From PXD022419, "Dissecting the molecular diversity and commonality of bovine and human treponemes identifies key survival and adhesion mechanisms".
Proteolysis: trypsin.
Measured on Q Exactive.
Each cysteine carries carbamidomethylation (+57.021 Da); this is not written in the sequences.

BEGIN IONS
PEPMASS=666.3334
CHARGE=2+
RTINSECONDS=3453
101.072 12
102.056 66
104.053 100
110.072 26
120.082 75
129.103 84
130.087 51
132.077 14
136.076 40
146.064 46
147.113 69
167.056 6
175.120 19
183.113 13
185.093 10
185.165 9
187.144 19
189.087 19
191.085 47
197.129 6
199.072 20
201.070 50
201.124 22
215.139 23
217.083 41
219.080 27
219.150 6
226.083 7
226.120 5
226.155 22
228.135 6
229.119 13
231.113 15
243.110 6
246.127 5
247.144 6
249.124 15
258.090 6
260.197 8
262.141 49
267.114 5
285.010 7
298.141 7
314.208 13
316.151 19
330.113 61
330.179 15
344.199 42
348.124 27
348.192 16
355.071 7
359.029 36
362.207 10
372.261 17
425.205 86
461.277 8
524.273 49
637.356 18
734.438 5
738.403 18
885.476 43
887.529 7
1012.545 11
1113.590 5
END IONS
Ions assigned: 147.113 is y(1)+ +K, 262.141 is y(2)+ +D, 425.205 is y(3)+ +Y, 524.273 is y(4)+ +V, 637.356 is y(5)+ +I, 738.403 is y(6)+ +T, 885.476 is y(7)+ +F, 1113.590 is y(9)+ +EV, 219.080 is b(2)+ +MS, 348.124 is b(3)+ +E, 129.103 is y(1)-H2O+, 130.087 is y(1)-NH3+, 201.070 is b(2)-H2O+, 330.113 is b(3)-H2O+, 191.085 is a(2)+, 187.144 is internal TI-CO, 189.087 is internal SE-CO, 197.129 is internal TI-H2O, 199.072 is internal SE-H2O, 201.124 is internal EV-CO, 215.139 is internal TI, 217.083 is internal SE, 219.150 is internal VF-CO, 229.119 is internal EV, 231.113 is internal FT-H2O, 247.144 is internal VF, 249.124 is internal FT, 298.141 is internal SEV-H2O, 314.208 is internal TIV, 316.151 is internal SEV, 344.199 is internal FTI-H2O, 348.192 is internal VFT, 362.207 is internal FTI, 461.277 is internal VFTI, 102.056 is E immonium, 104.053 is M immonium, 120.082 is F immonium, 136.076 is Y immonium
Peptide: MSEVFTIVYDK, firm, 99%
Modified residues: none | Chemical formula: C61H94N12O19S | Calculated mass: 1330.6479 Da | Mass error: +3.3 ppm | Cleavages seen: 9 of 10 | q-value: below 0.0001 | Measured neutral mass: 1330.652 Da | Stretches of unproven order: M1-S2